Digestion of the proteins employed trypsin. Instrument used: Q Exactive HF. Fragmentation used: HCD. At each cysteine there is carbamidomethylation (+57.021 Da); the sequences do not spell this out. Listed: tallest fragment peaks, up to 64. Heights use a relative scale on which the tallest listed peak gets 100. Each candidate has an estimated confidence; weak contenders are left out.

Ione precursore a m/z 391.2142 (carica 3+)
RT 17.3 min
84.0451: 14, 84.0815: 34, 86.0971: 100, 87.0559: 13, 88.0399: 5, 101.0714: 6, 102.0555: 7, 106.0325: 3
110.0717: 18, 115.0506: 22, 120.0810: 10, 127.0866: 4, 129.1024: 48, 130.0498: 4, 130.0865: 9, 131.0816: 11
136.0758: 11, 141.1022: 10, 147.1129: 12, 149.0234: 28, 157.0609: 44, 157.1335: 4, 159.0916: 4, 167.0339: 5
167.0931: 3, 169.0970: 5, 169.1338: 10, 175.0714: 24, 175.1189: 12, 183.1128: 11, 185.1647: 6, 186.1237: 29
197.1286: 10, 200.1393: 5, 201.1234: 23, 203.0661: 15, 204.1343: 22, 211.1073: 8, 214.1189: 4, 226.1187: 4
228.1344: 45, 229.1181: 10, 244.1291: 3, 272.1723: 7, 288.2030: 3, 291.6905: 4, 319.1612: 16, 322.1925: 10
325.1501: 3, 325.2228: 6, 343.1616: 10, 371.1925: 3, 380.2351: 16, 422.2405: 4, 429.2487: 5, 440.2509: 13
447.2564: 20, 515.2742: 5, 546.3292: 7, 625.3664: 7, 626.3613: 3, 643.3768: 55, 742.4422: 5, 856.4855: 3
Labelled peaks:
m/z 147.1129: y(1)
m/z 204.1343: y(2)
m/z 319.1612: y(3)
m/z 447.2564: y(4)
m/z 546.3292: y(5)
m/z 643.3768: y(6)
m/z 322.1925: y(6)^2+
m/z 742.4422: y(7)
m/z 856.4855: y(8)
m/z 203.0661: b(2)
m/z 129.1024: y(1)-H2O
m/z 130.0865: y(1)-NH3
m/z 186.1237: y(2)-H2O
m/z 429.2487: y(4)-H2O
m/z 625.3664: y(6)-H2O
m/z 175.0714: a(2)
m/z 325.2228: internal PVK
m/z 343.1616: internal DLN
m/z 440.2509: internal PVKD
m/z 84.0815: K-NH3 immonium
m/z 86.0971: L/I immonium
m/z 87.0559: N immonium
m/z 88.0399: D immonium
Assignment: SDLNVPVKDGK [0.90]
Mass error: -3.1 ppm
Precursor neutral mass: 1170.621 Da
Order not fixed by the main ion series: S1-D2